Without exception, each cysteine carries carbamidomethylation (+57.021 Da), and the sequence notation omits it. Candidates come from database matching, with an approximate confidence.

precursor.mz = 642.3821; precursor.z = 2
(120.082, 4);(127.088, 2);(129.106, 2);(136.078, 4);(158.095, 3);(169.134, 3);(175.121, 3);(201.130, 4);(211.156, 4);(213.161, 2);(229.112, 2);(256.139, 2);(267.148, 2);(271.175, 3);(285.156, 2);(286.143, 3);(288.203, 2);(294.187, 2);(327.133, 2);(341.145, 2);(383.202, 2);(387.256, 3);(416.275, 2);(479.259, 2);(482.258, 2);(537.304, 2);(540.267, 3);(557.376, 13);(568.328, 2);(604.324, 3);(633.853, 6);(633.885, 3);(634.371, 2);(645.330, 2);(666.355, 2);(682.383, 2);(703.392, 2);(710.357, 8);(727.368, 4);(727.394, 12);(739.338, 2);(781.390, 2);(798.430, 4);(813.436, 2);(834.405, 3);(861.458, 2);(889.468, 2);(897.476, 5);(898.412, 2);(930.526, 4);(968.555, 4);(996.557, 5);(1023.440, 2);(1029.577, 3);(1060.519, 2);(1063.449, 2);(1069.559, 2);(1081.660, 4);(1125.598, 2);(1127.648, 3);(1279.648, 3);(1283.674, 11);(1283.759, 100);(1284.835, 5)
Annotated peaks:
- 175.121: y1
- 288.203: y2
- 557.376: y5
- 1127.648: y10
- 727.394: b6
- 798.430: b7
- 897.476: b8
- 996.557: b9
- 158.095: y1-NH3
- 271.175: y2-NH3
- 482.258: b4-NH3
- 710.357: b6-NH3
- 781.390: b7-NH3
- 1283.759: prec
Putative peptide: RVGWLDAVVLR
Conf.: very strong
Alternative assignments: none in contention
Elemental formula: C59H98N18O14 | Monoisotopic mass: 1282.7510 Da | Mass error: -1.0 ppm | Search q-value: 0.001 | Measured neutral mass: 1282.750 Da | Order not fixed by the main ion series: V2-D6

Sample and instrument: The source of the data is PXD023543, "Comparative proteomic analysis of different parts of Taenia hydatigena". Taxon: Taenia hydatigena. Protease: trypsin. Acquisition instrument: TripleTOF 5600.